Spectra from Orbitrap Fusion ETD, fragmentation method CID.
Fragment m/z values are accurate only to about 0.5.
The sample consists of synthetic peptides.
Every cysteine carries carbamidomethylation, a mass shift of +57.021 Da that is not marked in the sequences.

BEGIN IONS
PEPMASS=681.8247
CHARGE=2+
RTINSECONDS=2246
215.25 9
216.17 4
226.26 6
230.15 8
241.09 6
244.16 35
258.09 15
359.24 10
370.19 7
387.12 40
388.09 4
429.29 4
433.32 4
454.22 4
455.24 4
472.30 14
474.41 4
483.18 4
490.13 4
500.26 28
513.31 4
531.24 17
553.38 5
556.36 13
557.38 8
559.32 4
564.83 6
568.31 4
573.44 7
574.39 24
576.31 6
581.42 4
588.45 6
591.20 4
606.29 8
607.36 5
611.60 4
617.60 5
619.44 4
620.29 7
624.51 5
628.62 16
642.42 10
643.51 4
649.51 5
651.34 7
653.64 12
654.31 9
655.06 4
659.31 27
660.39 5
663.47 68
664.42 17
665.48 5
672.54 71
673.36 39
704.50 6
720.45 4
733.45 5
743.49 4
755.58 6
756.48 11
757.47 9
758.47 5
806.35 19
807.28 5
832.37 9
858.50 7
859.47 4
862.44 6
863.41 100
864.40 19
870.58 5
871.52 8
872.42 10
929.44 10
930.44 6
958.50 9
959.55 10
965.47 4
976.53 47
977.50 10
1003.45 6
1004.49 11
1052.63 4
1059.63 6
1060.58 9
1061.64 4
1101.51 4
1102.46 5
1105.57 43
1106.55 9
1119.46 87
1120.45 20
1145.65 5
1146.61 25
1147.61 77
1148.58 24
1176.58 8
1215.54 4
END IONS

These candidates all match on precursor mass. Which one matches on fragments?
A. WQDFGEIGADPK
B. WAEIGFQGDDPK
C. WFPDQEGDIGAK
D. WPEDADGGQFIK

Choice B (WAEIGFQGDDPK). Matched b and y fragment ions: 6 for A, 20 for B, 4 for C and 3 for D.

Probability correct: 99%
Annotation: 244.16 (y2), 359.24 (y3), 531.24 (y5), 659.31 (y6), 806.35 (y7), 863.41 (y8), 976.53 (y9), 1105.57 (y10), 1176.58 (y11), 258.09 (b2), 387.12 (b3), 500.26 (b4), 832.37 (b7), 1004.49 (b9), 1119.46 (b10), 513.31 (y5-H2O), 958.50 (y9-H2O), 872.42 (b8-NH3), 1101.51 (b10-H2O), 1102.46 (b10-NH3), 230.15 (a2), 472.30 (a4), 672.54 (p-H2O^2), 388.09 (b3+i), 660.39 (y6+i), 807.28 (y7+i), 864.40 (y8+i), 977.50 (y9+i), 1106.55 (y10+i), 1120.45 (b10+i)